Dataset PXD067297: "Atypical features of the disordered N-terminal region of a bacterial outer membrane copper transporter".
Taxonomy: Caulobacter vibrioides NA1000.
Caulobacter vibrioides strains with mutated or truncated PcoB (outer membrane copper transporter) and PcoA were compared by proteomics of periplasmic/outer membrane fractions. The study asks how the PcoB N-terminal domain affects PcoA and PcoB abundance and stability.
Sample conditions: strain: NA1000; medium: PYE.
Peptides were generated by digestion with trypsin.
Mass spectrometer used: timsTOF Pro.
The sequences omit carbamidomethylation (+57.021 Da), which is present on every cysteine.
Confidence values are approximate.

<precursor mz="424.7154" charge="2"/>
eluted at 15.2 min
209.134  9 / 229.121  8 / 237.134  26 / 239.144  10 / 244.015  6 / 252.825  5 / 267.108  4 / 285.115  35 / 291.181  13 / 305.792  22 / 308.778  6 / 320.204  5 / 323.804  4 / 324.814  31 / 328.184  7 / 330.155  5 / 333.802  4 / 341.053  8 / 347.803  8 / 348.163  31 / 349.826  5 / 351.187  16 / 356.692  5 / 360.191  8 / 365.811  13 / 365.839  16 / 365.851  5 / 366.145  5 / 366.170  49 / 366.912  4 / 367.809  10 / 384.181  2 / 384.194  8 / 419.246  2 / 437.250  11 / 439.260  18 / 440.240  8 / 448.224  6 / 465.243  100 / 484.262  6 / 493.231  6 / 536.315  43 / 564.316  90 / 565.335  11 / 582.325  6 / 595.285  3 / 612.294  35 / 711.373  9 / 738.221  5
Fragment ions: 285.115: y2 +HE; 384.194: y3 +V; 612.294: y5 +EV; 711.373: y6 +V; 237.134: b2 +HV; 366.170: b3 +E; 465.243: b4 +V; 564.316: b5 +V; 351.187: b6(2+) +H; 267.108: y2-H2O; 348.163: b3-H2O; 437.250: a4; 536.315: a5; 328.184: int. VEV
Proposed sequence: HVEVVHE, probability 98%
Mods: none; Precursor error: -3.0 ppm; Intensity explained: 62%; Species: Caulobacter vibrioides; Neutral mass: 847.416 Da; Cleavage: one end was not made by the enzyme